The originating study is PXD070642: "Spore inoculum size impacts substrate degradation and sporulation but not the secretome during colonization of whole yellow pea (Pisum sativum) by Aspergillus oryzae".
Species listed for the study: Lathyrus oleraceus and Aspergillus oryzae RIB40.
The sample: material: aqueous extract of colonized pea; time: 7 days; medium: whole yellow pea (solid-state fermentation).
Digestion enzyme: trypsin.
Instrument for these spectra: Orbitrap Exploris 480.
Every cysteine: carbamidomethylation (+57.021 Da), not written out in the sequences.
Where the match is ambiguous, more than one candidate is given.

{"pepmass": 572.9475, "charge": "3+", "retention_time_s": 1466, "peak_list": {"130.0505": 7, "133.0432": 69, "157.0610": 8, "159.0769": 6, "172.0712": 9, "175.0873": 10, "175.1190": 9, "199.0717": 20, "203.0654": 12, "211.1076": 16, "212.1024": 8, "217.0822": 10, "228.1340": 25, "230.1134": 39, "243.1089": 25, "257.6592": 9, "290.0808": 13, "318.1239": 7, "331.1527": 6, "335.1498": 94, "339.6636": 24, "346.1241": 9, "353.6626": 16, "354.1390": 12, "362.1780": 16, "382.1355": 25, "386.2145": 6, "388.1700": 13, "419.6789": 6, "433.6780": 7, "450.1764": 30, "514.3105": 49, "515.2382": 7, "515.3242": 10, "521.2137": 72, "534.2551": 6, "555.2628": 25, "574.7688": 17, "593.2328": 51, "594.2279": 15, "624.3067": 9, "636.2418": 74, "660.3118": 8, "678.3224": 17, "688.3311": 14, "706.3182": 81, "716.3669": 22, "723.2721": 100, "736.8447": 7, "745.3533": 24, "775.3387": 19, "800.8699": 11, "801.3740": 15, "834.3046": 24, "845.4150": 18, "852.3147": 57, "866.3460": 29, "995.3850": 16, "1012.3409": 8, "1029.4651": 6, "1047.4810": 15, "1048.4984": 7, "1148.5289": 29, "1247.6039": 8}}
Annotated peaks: 514.3105 -> y4 | 257.6592 -> y4++ | 716.3669 -> y6 +SD | 845.4150 -> y7 +E | 1047.4810 -> y8 +W[Oxidation] | 1148.5289 -> y9 +T | 574.7688 -> y9++ | 1247.6039 -> y10 +V | 624.3067 -> y10++ | 688.3311 -> y12++ +GA | 745.3533 -> y13++ +N | 228.1340 -> b2 +VQ | 1029.4651 -> y8-H2O | 515.2382 -> y8-H2O++ | 736.8447 -> y13-NH3++ | 800.8699 -> y14-NH3++ | 211.1076 -> b2-NH3 | 243.1089 -> int NGA | 801.3740 -> y14-NH3++ isotope
Top candidate: VQNGAVTW[Oxidation]ESDPNRK
Posterior probability: 90%
PTMs: oxidation on W8
Chemical formula: C72H113N23O26
Monoisotopic mass: 1715.8227 Da
Precursor mass error: -1.2 ppm
Share of listed intensity explained: 23%
Bonds covered: 8 of 14
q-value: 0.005
Protein match: Glucoamylase (glaA, P36914)
Residues: 579-593
Measured neutral mass: 1715.821 Da
Residues whose order the peaks leave open: V1-Q2, G4-A5, S10-D11, P12-K15